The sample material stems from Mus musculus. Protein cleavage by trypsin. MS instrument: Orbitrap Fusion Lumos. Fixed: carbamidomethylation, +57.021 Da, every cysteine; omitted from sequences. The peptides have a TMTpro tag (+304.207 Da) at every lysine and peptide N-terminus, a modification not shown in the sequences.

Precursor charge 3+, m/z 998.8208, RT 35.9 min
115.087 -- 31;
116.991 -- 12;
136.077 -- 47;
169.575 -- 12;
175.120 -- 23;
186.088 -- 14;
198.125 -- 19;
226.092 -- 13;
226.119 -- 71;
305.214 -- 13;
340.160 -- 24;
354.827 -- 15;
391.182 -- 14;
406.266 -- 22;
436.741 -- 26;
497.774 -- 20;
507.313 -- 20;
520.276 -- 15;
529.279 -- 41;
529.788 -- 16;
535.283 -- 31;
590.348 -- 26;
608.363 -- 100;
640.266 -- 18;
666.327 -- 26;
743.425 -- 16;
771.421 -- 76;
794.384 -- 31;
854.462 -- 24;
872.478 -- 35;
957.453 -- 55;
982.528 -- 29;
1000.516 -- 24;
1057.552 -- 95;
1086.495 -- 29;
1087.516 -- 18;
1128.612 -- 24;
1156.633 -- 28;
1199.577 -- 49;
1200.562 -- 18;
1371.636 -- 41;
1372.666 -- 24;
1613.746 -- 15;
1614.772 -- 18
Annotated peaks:
ion	m/z
imm. Y	136.077
y1	175.120
int. QG	186.088
int. PQ-28	198.125
int. PQ	226.119
b1	406.266
b2	507.313
y5	535.283
b3-18	590.348
b3	608.363
y6	666.327
b4	771.421
y7	794.384
b5-18	854.462
b5	872.478
y8	957.453
b6-18	982.528
b6	1000.516
b7	1057.552
y9	1086.495
b8	1156.633
y10	1199.577
y12	1371.636
y14	1613.746
Ranking: {"TTTYTQGVPQNQGDLEYQMSTTAR": "99%"}
Elemental formula: C120[13C]7H201N33[15N]2O46S
Calculated mass: 2993.4361 Da
Error: +1.5 ppm
Explained intensity: 71%
Protein: Junction plakoglobin (Jup, Q02257)
Protein's organism: Mus musculus
Order taken from the database: P9-Q10, N11-Q12, G13-D14, S20-A23